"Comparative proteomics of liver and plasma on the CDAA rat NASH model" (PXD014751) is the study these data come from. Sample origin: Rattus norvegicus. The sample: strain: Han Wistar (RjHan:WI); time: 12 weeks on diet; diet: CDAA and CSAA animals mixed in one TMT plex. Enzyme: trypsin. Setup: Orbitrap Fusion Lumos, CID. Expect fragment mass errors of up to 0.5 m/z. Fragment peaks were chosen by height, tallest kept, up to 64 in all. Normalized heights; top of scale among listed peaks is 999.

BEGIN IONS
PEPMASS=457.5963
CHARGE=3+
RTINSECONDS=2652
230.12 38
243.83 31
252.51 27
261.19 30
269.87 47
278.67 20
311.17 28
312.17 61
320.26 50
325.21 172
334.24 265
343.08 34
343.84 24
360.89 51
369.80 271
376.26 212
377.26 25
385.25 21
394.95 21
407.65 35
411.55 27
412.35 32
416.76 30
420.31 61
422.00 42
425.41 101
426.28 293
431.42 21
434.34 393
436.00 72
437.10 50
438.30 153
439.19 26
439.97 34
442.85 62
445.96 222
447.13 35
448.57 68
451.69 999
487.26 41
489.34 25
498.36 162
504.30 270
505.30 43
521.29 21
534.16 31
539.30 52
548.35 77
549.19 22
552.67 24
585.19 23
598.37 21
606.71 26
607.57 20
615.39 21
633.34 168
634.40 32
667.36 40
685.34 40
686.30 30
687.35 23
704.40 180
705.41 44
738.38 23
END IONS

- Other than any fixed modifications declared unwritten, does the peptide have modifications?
  Yes, this peptide carries a TMT 6/10/11-plex tag on the N-terminus and a TMT 6/10/11-plex tag on K8.

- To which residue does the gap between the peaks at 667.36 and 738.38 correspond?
  The spacing comes out at 71.02. That corresponds to alanine (A), residue mass 71.04.

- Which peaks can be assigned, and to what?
  precursor-H2O+++ = 451.69, b6++ = 434.34, b5++ = 369.80, y2 = 504.30, b4++ = 334.24, y1 = 376.26, y4 = 704.40, b4-H2O++ = 325.21, y3 = 633.34, b7++ = 498.36, b2 = 438.30, b6-H2O++ = 425.41, b3 = 539.30, y4 isotope = 705.41, y2 isotope = 505.30, b4 = 667.36, y3 isotope = 634.40, b2 isotope = 439.19, y1 isotope = 377.26, b5 = 738.38, y3-H2O = 615.39, b3-H2O = 521.29

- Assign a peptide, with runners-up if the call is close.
  1. [TMT6plex]-AHTQAEQK[TMT6plex] | 0.99

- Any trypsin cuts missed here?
  None.

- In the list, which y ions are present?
  y1, y2, y3 and y4.

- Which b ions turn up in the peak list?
  b2, b3, b4, b5, b6 and b7.

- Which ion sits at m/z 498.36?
  m/z 498.36 represents b7++, namely the first 7 residues (AHTQAEQ), charge 2+.